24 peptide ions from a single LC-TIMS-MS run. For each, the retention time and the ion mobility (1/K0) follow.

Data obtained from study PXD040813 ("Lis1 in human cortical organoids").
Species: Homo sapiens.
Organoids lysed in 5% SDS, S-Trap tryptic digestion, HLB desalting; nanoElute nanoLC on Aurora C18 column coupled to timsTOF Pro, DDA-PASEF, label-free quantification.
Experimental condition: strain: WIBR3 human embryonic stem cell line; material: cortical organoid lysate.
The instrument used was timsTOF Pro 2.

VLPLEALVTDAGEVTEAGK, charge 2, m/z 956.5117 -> 1/K0 1.107, RT 84.1 min
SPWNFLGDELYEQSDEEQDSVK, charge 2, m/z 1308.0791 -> 1/K0 1.255, RT 73.7 min
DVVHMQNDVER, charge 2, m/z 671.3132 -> 1/K0 0.920, RT 20.8 min
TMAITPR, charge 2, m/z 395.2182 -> 1/K0 0.747, RT 15.3 min
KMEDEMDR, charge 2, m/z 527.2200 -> 1/K0 0.817, RT 6.5 min
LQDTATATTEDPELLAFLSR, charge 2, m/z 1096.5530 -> 1/K0 1.192, RT 75.5 min
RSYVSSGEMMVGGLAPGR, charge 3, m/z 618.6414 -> 1/K0 0.905, RT 46.4 min
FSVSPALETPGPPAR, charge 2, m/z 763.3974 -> 1/K0 0.973, RT 49.5 min
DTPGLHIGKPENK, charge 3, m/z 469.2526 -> 1/K0 0.772, RT 17.3 min
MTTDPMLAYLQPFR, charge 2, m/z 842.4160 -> 1/K0 1.031, RT 78.1 min
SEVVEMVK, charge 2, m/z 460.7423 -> 1/K0 0.778, RT 23.6 min
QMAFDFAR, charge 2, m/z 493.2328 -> 1/K0 0.832, RT 44.1 min
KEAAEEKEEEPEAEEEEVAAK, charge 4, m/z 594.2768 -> 1/K0 0.839, RT 18.8 min
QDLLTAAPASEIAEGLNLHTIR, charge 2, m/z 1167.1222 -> 1/K0 1.220, RT 72.0 min
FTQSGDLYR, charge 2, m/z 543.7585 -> 1/K0 0.852, RT 21.5 min
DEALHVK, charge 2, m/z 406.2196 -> 1/K0 0.739, RT 7.4 min
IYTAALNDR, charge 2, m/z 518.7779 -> 1/K0 0.851, RT 23.5 min
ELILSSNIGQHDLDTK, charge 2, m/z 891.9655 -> 1/K0 1.115, RT 45.2 min
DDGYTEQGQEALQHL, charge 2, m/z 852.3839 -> 1/K0 1.027, RT 51.8 min
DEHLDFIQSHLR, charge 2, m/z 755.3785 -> 1/K0 0.995, RT 44.6 min
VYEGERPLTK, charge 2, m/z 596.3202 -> 1/K0 0.888, RT 11.2 min
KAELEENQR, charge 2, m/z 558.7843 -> 1/K0 0.845, RT 3.5 min
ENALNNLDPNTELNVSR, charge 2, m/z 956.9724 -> 1/K0 1.080, RT 51.3 min
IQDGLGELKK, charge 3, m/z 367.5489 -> 1/K0 0.681, RT 19.6 min